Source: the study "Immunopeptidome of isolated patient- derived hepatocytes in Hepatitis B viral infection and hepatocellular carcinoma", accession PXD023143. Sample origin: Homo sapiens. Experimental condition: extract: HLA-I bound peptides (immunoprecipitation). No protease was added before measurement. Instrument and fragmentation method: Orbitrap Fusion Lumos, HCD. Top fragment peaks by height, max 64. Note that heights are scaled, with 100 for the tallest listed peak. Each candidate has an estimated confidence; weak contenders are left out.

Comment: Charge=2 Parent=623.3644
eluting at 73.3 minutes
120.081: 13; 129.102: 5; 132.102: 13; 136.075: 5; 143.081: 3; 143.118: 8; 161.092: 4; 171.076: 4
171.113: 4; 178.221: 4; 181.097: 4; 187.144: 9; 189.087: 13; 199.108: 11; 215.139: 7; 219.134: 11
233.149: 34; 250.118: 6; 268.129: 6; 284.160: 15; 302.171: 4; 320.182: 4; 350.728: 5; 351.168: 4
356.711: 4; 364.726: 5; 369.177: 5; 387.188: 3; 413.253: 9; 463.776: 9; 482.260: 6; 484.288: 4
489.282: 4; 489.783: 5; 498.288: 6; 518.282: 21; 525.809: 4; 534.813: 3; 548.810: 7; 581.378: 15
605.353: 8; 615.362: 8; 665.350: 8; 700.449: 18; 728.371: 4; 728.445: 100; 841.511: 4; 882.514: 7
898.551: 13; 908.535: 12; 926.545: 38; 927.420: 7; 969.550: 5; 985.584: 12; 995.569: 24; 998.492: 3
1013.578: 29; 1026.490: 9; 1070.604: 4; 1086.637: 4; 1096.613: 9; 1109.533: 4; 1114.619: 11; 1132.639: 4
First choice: LPRTIFPTSTI
Posterior probability: 99%
Alternative assignments: none found
Precursor mass error: +1.1 ppm
Explained intensity: 74%
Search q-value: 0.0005
Precursor neutral mass: 1244.714 Da
What each peak is:
ion	m/z
b6	728.445
b8	926.545
y2	233.149
b9	1013.578
b9-18	995.569
y5	518.282
a6	700.449
b5	581.378
imm F	120.081
internal-TS	189.087
a8	898.551
y1	132.102
a9	985.584
b8-18	908.535
internal-PT	199.108
b10	1114.619
b10-18	1096.613
b7^2	413.253
b8^2	463.776
y6	665.350
internal-PRTIF	615.362
b10-18^2	548.810
y2-18	215.139
b9-18^2	498.288
b6^2	364.726
a10	1086.637
y3-18	302.171
y10	1132.639
y3	320.182
internal-PT-28	171.113
internal-PT-18	181.097
internal-TS-28	161.092
internal-TS-18	171.076
internal-PTST	387.188